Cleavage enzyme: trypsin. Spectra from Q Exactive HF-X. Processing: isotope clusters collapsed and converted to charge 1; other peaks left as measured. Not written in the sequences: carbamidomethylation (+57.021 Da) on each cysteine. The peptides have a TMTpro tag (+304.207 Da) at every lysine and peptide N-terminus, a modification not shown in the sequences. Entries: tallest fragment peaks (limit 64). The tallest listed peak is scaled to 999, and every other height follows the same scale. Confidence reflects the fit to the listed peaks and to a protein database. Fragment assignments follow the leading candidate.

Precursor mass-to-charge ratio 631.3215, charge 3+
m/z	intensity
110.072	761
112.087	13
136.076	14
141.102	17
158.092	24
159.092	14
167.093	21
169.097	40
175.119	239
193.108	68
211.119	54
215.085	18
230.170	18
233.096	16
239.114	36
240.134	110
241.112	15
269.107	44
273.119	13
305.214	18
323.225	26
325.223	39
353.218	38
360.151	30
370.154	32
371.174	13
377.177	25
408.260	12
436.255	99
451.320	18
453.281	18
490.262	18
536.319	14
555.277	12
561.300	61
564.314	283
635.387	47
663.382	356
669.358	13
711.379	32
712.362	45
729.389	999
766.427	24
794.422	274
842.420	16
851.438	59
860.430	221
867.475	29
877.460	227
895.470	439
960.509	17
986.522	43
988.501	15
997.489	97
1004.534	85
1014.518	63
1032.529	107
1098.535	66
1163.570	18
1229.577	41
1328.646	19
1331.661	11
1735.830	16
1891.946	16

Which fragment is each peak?
175.119 (y1 +R) | 377.177 (y3 +SD) | 490.262 (y4 +I) | 561.300 (y5 +A) | 729.389 (y7 +PA) | 860.430 (y8 +M) | 997.489 (y9 +H) | 1098.535 (y10 +T) | 1229.577 (y11 +M) | 1328.646 (y12 +V) | 436.255 (b1 +M) | 564.314 (b2 +Q) | 663.382 (b3 +V) | 794.422 (b4 +M) | 895.470 (b5 +T) | 1032.529 (b6 +H) | 1163.570 (b7 +M) | 1331.661 (b9 +PA) | 158.092 (y1-NH3) | 273.119 (y2-NH3) | 360.151 (y3-NH3) | 711.379 (y7-H2O) | 712.362 (y7-NH3) | 842.420 (y8-H2O) | 877.460 (b5-H2O) | 1014.518 (b6-H2O) | 408.260 (a1) | 536.319 (a2) | 635.387 (a3) | 766.427 (a4) | 867.475 (a5) | 1004.534 (a6) | 1891.946 (prec) | 141.102 (int. PA-CO) | 169.097 (int. PA) | 211.119 (int. TH-CO) | 215.085 (int. MT-H2O) | 233.096 (int. MT) | 239.114 (int. TH) | 240.134 (int. PAA) | 241.112 (int. HM-CO) | 269.107 (int. HM) | 353.218 (int. PAAI) | 370.154 (int. MTH) | 371.174 (int. MPAA) | 555.277 (int. PAAISD) | 110.072 (imm(H)) | 112.087 (imm(R-NH3)) | 305.214 (cleaved tag)

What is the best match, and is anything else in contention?
MQVMTHMPAAISDR
Estimated confidence: very high